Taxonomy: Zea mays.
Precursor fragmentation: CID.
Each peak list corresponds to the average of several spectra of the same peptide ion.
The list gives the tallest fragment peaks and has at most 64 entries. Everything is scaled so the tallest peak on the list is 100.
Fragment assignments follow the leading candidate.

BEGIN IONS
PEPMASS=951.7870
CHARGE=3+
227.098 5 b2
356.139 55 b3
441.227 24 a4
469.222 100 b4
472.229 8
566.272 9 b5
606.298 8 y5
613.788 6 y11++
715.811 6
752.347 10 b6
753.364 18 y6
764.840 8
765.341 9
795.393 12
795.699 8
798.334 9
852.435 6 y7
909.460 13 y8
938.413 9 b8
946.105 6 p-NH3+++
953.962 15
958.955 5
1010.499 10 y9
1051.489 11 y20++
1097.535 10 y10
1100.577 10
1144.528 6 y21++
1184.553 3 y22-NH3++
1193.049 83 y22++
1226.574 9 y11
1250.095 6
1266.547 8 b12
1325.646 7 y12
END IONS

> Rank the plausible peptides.
- PEEIPWGEAGAEYVVESTGVFTDKDK - very strong

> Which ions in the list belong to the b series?
b2, b3, b4, b5, b6, b8 and b12.

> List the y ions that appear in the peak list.
y5, y6, y7, y8, y9, y10, y11, y12, y20, y21 and y22.